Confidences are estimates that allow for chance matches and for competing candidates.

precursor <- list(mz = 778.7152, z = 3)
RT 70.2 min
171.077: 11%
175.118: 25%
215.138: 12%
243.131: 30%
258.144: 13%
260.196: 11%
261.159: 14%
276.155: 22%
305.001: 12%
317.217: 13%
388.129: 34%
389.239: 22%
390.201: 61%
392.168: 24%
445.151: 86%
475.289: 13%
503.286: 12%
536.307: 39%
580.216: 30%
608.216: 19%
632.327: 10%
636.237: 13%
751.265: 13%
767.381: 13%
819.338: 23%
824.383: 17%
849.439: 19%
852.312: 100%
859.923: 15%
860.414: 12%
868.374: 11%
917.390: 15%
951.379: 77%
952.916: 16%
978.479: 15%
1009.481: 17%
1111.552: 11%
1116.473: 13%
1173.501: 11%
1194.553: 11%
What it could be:
1. YRMEMLYEGPHDDPVALGIK (very likely)
Modified residues: none
Error: +2.3 ppm
Bond coverage: 8 of 19
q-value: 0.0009
Neutral mass: 2333.124 Da
Stretches of unproven order: Y1-L6, Y7-E8, P10-D13, P14-V15, I19-K20
Assignments: 260.196 = y2; 317.217 = y3; 819.338 = b13++; 824.383 = b6; 917.390 = b15++; 952.916 = b16++; 1116.473 = b8; 1173.501 = b9

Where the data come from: The peptides result from digestion with trypsin. Measured on Q Exactive HF-X (HCD).